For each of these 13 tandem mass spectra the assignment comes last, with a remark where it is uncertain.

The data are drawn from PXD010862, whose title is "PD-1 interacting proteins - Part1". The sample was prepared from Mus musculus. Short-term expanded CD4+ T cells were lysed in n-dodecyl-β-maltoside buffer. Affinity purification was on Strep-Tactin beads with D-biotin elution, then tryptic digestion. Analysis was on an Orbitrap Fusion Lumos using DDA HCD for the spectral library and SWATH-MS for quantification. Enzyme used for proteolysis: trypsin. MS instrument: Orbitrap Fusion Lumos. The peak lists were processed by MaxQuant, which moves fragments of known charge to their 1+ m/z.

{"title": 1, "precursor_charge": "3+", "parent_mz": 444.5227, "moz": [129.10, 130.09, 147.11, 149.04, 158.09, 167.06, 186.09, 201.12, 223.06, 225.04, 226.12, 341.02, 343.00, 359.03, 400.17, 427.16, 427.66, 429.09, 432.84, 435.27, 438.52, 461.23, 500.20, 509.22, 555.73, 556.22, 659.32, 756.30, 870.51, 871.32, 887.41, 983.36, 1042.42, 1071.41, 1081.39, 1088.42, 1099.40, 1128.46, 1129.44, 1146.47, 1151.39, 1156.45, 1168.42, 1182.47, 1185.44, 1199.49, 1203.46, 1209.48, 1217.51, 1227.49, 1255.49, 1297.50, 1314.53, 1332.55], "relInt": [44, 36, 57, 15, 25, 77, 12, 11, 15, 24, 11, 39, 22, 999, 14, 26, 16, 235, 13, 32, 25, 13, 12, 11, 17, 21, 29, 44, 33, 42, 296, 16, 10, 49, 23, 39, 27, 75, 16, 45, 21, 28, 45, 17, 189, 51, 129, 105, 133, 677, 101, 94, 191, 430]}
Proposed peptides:
  NAEQFKDQADK + a calcium ion in place of two protons (+37.947 Da) (site open) (prob. 90%)
Annotated peaks: y1-H2O = 129.10 | y1-NH3 = 130.09 | y1 = 147.11 | a2 = 158.09 | b2 = 186.09 | b7-H2O^2 = 427.16 | b7-NH3^2 = 427.66 | parent-H2O^3 = 438.52 | y4 = 461.23 | b8^2 = 500.20 | b6 = 756.30 | b7 = 871.32 | y9-H2O = 1128.46 | y9-NH3 = 1129.44 | y9 = 1146.47 | b10-NH3 = 1168.42 | b10 = 1185.44 | y10-H2O = 1199.49 | y10 = 1217.51

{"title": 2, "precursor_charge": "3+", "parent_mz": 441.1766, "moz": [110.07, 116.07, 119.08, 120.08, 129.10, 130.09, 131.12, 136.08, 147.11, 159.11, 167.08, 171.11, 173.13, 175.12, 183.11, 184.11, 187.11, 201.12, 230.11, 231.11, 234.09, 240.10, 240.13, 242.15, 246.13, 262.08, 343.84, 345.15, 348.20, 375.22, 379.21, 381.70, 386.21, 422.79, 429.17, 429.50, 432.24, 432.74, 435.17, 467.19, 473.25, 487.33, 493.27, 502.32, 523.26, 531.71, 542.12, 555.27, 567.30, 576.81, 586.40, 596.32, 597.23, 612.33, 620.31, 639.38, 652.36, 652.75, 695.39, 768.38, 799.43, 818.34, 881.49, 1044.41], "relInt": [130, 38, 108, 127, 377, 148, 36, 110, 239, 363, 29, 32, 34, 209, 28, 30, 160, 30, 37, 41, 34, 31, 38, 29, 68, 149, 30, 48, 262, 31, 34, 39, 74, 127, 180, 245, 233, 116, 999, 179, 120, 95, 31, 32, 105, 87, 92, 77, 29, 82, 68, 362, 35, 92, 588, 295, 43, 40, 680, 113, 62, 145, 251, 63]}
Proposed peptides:
  QMEDEKNSFR with a calcium ion in place of two protons (+37.947 Da) (unlocalised) (prob. 75%)
  another sequence or form (prob. 25%)
Annotated peaks: immonium F = 120.08 | y1 = 175.12 | y6-H2O^2 = 381.70 | parent-H2O^3 = 435.17 | y7^2 = 467.19 | y4 = 523.26 | y8^2 = 531.71 | b4 = 542.12 | y9^2 = 597.23 | y8-H2O = 1044.41

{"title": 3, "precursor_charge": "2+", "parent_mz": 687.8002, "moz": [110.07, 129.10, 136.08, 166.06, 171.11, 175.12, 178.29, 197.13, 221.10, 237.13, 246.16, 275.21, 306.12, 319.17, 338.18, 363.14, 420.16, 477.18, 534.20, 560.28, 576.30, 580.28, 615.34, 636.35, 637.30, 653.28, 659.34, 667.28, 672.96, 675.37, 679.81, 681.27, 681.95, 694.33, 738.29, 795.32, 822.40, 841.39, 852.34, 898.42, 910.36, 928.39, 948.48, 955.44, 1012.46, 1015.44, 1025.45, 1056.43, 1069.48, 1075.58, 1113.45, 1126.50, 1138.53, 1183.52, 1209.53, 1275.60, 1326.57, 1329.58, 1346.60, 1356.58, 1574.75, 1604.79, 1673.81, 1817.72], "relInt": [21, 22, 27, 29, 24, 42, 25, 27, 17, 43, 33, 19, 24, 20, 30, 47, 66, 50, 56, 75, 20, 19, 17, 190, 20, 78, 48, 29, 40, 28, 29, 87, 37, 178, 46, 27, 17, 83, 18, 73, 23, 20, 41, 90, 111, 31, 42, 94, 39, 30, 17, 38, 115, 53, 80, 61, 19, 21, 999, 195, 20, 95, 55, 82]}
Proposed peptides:
  GGAHC(cam)GPGTGGFGSR (prob. 40%)
  another sequence or form (prob. 60%)
Annotated peaks: immonium H = 110.07 | y1 = 175.12 | y3 = 319.17 | y6 = 580.28 | b9 = 795.32 | b10 = 852.34 | b12 = 1056.43 | b13 = 1113.45

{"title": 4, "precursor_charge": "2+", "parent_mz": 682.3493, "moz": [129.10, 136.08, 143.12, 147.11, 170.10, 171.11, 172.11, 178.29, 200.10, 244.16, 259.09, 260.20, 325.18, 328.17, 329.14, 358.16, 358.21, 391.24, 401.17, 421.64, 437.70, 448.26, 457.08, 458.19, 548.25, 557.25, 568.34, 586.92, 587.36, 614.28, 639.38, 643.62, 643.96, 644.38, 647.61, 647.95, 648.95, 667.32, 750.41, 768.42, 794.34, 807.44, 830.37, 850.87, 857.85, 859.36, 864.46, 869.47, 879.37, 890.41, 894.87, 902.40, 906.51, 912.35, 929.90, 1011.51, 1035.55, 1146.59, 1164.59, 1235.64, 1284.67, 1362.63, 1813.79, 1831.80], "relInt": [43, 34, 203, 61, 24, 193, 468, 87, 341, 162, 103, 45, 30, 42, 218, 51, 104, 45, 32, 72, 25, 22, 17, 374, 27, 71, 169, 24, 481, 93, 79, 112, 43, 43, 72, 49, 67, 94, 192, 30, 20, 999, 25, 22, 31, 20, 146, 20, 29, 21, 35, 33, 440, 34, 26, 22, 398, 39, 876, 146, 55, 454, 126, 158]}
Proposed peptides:
  (cam)-AAEEVGYPVMIK (prob. 85%)
  another sequence or form (prob. 15%)
Modified residues: carbamidomethylation on the N-terminus
Mass error: -0.9 ppm
Bond coverage: 10 of 11
Annotated peaks: y1-H2O = 129.10 | immonium Y = 136.08 | y1 = 147.11 | a2 = 172.11 | b2 = 200.10 | internal EE = 259.09 | y2 = 260.20 | internal PVM = 328.17 | b3 = 329.14 | internal EEV = 358.16 | y3 = 391.24 | b4 = 458.19 | b5 = 557.25 | y5 = 587.36 | b6 = 614.28 | y6 = 750.41 | y7 = 807.44 | y8 = 906.51 | y9 = 1035.55 | y10-H2O = 1146.59 | y10 = 1164.59 | y11 = 1235.64

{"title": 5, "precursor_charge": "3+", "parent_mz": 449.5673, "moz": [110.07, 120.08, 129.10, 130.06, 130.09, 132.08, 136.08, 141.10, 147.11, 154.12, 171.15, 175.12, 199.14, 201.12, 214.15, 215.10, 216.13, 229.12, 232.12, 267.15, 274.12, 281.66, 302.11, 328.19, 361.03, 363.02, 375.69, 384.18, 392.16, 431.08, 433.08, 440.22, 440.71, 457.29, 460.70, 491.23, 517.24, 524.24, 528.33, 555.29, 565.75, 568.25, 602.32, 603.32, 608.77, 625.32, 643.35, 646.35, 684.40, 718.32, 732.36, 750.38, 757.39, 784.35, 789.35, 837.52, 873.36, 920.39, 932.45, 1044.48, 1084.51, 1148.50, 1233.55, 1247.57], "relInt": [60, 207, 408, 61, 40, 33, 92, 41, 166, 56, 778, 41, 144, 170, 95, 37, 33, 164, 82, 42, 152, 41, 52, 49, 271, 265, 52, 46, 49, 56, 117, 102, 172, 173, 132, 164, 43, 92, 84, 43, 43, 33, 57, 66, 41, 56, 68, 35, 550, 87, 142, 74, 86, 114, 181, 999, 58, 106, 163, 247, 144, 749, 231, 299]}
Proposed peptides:
  PFM(ox)VVNDAGRPK (prob. 90%)
Modified residues: oxidation on M3
Mass error: -0.9 ppm
Bond coverage: 8 of 11
Annotated peaks: immonium F = 120.08 | y1-H2O = 129.10 | y1-NH3 = 130.09 | y1 = 147.11 | b3 = 392.16 | y4 = 457.29 | b4 = 491.23 | y5 = 528.33 | y11^2 = 625.32 | y6 = 643.35 | y7 = 757.39

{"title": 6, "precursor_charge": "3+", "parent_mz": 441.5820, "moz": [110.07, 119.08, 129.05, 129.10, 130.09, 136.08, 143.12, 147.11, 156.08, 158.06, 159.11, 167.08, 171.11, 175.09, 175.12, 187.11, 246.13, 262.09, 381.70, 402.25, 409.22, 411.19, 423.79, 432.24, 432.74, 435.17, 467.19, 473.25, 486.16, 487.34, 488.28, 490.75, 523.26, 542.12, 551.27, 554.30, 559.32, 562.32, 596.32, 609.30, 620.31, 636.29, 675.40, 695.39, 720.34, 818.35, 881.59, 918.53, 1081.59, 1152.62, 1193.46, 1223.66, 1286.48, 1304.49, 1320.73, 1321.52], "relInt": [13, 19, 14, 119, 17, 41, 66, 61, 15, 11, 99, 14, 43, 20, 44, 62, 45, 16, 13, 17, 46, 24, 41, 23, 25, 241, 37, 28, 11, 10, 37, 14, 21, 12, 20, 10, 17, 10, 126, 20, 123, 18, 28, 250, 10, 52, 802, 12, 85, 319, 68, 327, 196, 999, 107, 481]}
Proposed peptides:
  VAAYDKLEK(cam)TK (prob. 45%)
  VAAYDKLE(cam)KTK (prob. 30%)
  another sequence or form (prob. 25%)
These differ only in where the modification sits.
Annotated peaks, taking the likeliest candidate: y1-H2O = 129.10 | y1-NH3 = 130.09 | immonium Y = 136.08 | a2 = 143.12 | y1 = 147.11 | b2 = 171.11 | y6^2 = 402.25 | y4 = 562.32 | y5 = 675.40 | y7 = 918.53 | y8 = 1081.59 | y9 = 1152.62 | y10 = 1223.66

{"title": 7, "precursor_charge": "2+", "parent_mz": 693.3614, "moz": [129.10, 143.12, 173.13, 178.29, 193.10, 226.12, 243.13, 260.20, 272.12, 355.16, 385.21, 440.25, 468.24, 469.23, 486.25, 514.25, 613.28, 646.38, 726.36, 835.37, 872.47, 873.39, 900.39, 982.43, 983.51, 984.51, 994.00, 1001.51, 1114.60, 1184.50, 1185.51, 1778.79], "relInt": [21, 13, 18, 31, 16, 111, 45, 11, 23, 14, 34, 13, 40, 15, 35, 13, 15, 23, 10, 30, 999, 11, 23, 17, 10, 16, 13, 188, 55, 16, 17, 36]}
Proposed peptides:
  GS(fo)VLEPEGTVEIK (prob. 25%)
  (fo)-GSVLEPEGTVEIK (prob. 10%)
  another sequence or form (prob. 65%)
These differ only in where the modification sits.
Annotated peaks, taking the likeliest candidate: y1-H2O = 129.10 | internal LE = 243.13 | y2 = 260.20 | b3 = 272.12 | b4 = 385.21 | internal LEPE = 469.23 | a5 = 486.25 | b5 = 514.25 | internal PEGTVE = 613.28 | y6 = 646.38 | y8 = 872.47 | y9 = 1001.51 | y10 = 1114.60

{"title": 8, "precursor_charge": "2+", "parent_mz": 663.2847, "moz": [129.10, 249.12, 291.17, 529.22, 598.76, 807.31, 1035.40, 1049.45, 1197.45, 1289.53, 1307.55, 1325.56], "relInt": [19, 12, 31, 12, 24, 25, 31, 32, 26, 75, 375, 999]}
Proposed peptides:
  EFNKYDTDGSK, carrying a sodium ion in place of a proton (+21.982 Da) at an undetermined site (prob. 40%)
  another sequence or form (prob. 60%)
Annotated peaks: y1-H2O = 129.10 | a2 = 249.12 | y3 = 291.17 | y5 = 529.22 | y10^2 = 598.76 | y7 = 807.31 | b8 = 1035.40 | y9 = 1049.45 | parent = 1325.56

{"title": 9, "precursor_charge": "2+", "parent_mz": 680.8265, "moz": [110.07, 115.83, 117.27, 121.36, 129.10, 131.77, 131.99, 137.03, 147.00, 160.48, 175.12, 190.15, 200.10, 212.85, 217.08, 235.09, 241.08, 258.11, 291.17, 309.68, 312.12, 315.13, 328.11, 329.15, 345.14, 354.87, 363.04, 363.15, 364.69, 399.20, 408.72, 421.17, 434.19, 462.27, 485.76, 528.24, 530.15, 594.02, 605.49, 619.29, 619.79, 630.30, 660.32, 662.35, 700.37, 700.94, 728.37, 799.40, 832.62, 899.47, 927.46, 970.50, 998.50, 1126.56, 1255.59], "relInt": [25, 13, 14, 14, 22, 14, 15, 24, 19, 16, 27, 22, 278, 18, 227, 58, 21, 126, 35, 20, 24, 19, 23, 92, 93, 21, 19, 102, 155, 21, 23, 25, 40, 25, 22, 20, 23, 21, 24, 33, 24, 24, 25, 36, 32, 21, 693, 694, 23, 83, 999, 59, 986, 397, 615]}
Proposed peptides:
  (cam)-RTGQEVAQAQES (prob. 40%)
  RTGQE(cam)VAQAQES (prob. 20%)
  another sequence or form (prob. 40%)
These differ only in where the modification sits.
Annotated peaks, taking the likeliest candidate: internal AQ = 200.10 | y2-H2O = 217.08 | y2 = 235.09 | internal QE = 258.11 | internal GQE = 315.13 | internal AQE = 329.15 | y3-H2O = 345.14 | y3 = 363.15 | b6^2 = 364.69 | internal AQAQ = 399.20 | y4 = 434.19 | b11-H2O^2 = 619.29 | b11-NH3^2 = 619.79 | a6 = 700.37 | b6 = 728.37 | b7 = 799.40 | a8 = 899.47 | b8 = 927.46 | a9 = 970.50 | b9 = 998.50 | b10 = 1126.56

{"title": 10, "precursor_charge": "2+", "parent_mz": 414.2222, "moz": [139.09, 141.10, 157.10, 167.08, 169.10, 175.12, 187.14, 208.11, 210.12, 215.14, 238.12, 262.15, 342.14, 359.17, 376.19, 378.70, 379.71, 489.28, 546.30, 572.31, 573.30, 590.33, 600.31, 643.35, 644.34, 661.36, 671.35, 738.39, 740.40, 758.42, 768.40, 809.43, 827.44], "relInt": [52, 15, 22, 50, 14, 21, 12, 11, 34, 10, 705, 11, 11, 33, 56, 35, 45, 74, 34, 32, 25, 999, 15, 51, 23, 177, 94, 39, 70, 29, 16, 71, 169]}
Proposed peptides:
  QVE(-h2o)NISR (prob. 30%)
  QVE(-h2o)INSR (prob. 5%)
  another sequence or form (prob. 65%)
The order of two neighbouring residues is in doubt.
Annotated peaks, taking the likeliest candidate: y1 = 175.12 | b2-H2O = 210.12 | y2 = 262.15 | y4 = 489.28 | y5 = 600.31 | parent = 827.44

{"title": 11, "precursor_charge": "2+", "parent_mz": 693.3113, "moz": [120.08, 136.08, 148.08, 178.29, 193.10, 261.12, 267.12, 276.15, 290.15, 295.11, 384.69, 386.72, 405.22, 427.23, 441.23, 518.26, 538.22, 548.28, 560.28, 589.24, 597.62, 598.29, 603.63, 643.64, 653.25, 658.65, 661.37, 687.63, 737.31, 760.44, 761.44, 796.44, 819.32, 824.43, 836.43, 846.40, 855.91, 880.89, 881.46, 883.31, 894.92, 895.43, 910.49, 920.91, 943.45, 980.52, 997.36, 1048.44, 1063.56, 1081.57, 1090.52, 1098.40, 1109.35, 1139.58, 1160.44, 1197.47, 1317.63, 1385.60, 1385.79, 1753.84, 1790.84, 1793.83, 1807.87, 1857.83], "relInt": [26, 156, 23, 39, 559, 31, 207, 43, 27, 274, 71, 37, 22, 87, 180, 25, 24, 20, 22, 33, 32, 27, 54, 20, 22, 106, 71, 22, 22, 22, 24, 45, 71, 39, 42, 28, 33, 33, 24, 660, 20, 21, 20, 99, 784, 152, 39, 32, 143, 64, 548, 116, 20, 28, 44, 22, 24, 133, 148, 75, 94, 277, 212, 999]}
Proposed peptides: no peptide assigned

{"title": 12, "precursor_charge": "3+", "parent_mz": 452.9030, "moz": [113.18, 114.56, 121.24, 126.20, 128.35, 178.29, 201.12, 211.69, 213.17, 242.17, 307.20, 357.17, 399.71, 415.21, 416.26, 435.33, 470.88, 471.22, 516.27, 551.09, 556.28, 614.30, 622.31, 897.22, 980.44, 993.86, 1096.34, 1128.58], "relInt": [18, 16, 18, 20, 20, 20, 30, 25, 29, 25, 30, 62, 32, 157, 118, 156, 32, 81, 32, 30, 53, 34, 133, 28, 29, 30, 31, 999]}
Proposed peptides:
  LDPHLVLDQLR with a calcium ion in place of two protons (+37.947 Da); the site is not settled (prob. 40%)
  another sequence or form (prob. 60%)
Annotated peaks: a2 = 201.12 | y10^3 = 415.21 | y3 = 416.26 | b8^2 = 471.22 | y8^2 = 516.27 | y9-NH3^2 = 556.28 | y10^2 = 622.31 | y9 = 1128.58

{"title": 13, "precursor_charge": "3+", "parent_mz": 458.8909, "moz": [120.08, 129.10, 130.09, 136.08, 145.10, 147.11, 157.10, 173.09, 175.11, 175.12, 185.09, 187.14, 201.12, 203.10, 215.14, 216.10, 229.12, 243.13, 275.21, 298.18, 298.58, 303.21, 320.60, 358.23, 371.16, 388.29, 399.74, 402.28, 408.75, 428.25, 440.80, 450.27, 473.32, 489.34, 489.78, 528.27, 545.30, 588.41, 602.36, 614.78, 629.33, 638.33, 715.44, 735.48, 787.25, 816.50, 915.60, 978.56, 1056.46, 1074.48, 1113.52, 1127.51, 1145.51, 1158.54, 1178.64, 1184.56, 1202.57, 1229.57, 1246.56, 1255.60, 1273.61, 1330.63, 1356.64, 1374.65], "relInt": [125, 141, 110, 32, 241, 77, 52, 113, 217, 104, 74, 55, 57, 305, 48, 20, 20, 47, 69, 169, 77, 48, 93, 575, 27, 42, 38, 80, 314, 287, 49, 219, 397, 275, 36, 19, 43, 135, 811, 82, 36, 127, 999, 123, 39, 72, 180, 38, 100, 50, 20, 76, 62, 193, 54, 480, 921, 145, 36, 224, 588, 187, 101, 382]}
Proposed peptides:
  TAAENDFVTLKK plus a calcium ion in place of two protons (+37.947 Da), site not determined (prob. 90%)
Annotated peaks: immonium F = 120.08 | y1-H2O = 129.10 | y1-NH3 = 130.09 | a2 = 145.10 | y1 = 147.11 | b2 = 173.09 | y2 = 275.21 | y3 = 388.29 | y4 = 489.34 | y5 = 588.41 | b11^2 = 614.78 | y6 = 735.48 | b7 = 787.25 | y9-H2O = 1113.52 | y10-H2O = 1184.56 | y10 = 1202.57 | y11-H2O = 1255.60 | y11 = 1273.61 | parent = 1374.65